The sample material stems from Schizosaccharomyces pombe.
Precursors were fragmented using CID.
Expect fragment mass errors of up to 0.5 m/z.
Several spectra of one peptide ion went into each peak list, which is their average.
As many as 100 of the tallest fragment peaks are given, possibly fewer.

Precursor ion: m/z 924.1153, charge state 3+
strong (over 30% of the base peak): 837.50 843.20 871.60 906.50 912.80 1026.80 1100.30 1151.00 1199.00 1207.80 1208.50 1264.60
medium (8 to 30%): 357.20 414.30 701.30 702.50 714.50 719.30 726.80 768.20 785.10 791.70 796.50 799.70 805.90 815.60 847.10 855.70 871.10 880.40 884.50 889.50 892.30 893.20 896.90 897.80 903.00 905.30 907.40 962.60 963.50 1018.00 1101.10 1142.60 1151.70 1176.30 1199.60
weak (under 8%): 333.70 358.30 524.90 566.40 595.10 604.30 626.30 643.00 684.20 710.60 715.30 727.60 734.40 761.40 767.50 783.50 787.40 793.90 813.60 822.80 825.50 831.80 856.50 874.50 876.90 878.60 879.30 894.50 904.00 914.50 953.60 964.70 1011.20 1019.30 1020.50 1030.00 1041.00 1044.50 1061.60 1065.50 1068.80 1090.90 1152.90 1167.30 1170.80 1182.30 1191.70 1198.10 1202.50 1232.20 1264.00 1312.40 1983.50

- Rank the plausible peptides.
  NEINTM(+15.99)QDVQENSISHVTATQPAVK, 99%

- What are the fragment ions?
  357.20: b3, 358.30: b3 isotope, 414.30: y4, 701.30: b6-H2O, 714.50: y7, 719.30: b6, 726.80: y14 2+, 791.70: y15 2+, 815.60: y8, 843.20: y23 3+, 855.70: y16 2+, 905.30: y17 2+, 914.50: y9, 953.60: y18-H2O 2+, 962.60: y18 2+, 1018.00: y19-NH3 2+ or y19-H2O 2+, 1026.80: y19 2+, 1044.50: b9-NH3, 1061.60: b9, 1100.30: y20 2+, 1151.00: y21 2+, 1207.80: y22 2+, 1264.60: y23 2+

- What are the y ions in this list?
  y4, y7, y8, y9, y14, y15, y16, y17, y18, y19, y20, y21, y22 and y23.

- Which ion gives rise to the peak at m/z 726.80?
  The annotation at m/z 726.80 is y14 2+, which stands for the last 14 residues (NSISHVTATQPAVK), charge 2+.

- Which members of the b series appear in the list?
  b3, b6 and b9.

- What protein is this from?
  Pre-mRNA-processing protein prp40 (prp40, O14176), residues 656 to 680.